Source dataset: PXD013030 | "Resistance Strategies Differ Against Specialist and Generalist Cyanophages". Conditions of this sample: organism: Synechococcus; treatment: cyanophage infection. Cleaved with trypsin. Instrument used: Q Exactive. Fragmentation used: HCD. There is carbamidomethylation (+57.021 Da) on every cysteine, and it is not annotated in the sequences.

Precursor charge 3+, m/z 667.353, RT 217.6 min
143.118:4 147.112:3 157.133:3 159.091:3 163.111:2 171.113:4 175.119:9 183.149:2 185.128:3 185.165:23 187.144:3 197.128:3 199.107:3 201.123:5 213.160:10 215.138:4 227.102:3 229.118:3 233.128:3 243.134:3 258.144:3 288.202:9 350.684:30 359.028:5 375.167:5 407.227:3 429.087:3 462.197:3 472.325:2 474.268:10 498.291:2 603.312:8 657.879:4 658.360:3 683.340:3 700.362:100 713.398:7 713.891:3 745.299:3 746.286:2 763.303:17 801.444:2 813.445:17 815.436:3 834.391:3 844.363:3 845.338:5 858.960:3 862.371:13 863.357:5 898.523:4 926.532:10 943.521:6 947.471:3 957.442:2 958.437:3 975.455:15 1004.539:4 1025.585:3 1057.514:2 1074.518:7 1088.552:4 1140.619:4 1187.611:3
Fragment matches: 175.119 -> y1 +R, 288.202 -> y2 +L, 474.268 -> y4 +GE, 603.312 -> y5 +E, 700.362 -> y6 +P, 350.684 -> y6²⁺, 813.445 -> y7 +L, 407.227 -> y7²⁺, 926.532 -> y8 +L, 1140.619 -> y10 +DV, 213.160 -> b2 +VI, 975.455 -> b8, 1074.518 -> b9 +V, 1187.611 -> b10 +L, 683.340 -> y6-NH3, 957.442 -> b8-H2O, 958.437 -> b8-NH3, 185.165 -> a2, 199.107 -> int PE-CO, 215.138 -> int EL-CO, 227.102 -> int PE, 243.134 -> int EL, 375.167 -> int PYN, 462.197 -> int PYNS, 763.303 -> int PYNSWD, 159.091 -> immonium W
Top candidate: VIPYNSWDVLLPEGELR
Confidence in the match: 99%
PTMs: none; Formula: C93H142N22O27; Calculated mass: 1999.0415 Da; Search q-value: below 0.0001